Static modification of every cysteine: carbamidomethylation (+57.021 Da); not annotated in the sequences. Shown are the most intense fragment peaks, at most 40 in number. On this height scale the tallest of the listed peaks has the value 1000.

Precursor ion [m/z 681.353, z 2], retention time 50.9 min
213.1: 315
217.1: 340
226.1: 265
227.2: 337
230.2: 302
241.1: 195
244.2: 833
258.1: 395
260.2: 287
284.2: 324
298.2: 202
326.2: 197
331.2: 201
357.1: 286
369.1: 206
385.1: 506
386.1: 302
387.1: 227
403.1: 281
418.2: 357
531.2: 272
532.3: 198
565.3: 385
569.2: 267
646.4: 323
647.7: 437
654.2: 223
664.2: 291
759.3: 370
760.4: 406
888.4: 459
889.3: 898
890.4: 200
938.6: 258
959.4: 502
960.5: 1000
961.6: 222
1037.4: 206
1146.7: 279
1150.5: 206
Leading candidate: DTWAEIDLSAIK (very high, 99%)
Modified residues: none
Chemical formula: C61H96N14O21
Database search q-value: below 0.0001
Precursor neutral mass: 1360.691 Da
Peak annotations: 217.1 = b2, 260.2 = y2, 331.2 = y3, 385.1 = b3-H2O, 403.1 = b3, 418.2 = y4, 531.2 = y5, 646.4 = y6, 759.3 = y7, 888.4 = y8, 959.4 = y9

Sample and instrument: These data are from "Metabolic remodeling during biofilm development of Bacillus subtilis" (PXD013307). The biological material was derived from Bacillus subtilis subsp. subtilis NCIB 3610 = ATCC 6051 = DSM 10. Conditions of this sample: strain: NCIB 3610; material: pellicle biofilm cells; time: 28 h. The protease used was trypsin. How were the ions fragmented? By HCD. Expect fragment mass errors of up to 0.5 m/z.